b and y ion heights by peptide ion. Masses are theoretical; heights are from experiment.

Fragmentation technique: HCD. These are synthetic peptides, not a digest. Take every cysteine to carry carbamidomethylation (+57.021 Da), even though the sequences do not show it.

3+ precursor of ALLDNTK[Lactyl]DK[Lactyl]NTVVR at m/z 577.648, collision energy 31
185.128 (100) (b2)
175.119 (100) (y1)
588.346 (61) (y5)
903.489 (55) (y7)
474.303 (53) (y4)
373.256 (40) (y3)
274.187 (31) (y2)
788.462 (27) (y6)
628.330 (25) (b6)
1103.605 (19) (y8)
552.306 (10) (y8++)
298.213 (10) (b3)
602.830 (9) (y9++)
572.298 (9) (b9++)
394.735 (8) (y6++)
943.473 (4) (b8)
773.907 (4) (y12++)
1204.653 (2) (y9)
717.365 (2) (y11++)
828.446 (2) (b7)
659.852 (2) (y10++)
679.844 (2) (b11++)

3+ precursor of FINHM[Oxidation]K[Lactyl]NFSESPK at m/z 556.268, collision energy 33
147.113 (100) (y1)
512.262 (69) (b4)
1155.535 (53) (y9)
760.364 (47) (y12++)
659.297 (36) (b5)
261.160 (31) (b2)
646.801 (19) (y10++)
487.232 (19) (b7++)
375.203 (15) (b3)
703.822 (15) (y11++)
808.384 (11) (y7)

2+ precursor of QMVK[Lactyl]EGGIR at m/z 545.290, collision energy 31
531.289 (100) (y5)
830.473 (89) (y7)
402.246 (77) (y4)
731.405 (73) (y6)
175.119 (32) (y1)
415.740 (27) (y7++)
366.206 (27) (y6++)
260.106 (19) (b2)
359.175 (13) (b3)
961.514 (9) (y8)
345.224 (8) (y3)
481.260 (6) (y8++)
373.181 (4) (b6++)
288.203 (3) (y2)
915.460 (2) (b8)
802.376 (1) (b7)

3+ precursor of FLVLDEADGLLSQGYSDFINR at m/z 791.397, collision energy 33
971.458 (100) (y8)
175.119 (64) (y1)
751.373 (58) (y6)
261.160 (56) (b2)
549.314 (52) (y4)
1186.549 (43) (y10)
914.437 (22) (y7)
1099.517 (21) (y9)
960.467 (20) (b9)
289.162 (19) (y2)
360.228 (18) (b3)
664.341 (16) (y5)
402.246 (13) (y3)
1299.633 (10) (y11)
1073.551 (9) (b10)
735.373 (6) (y13++)
376.190 (6) (y6++)
588.339 (5) (b5)
1412.717 (5) (y12)
903.446 (5) (b8)
473.312 (4) (b4)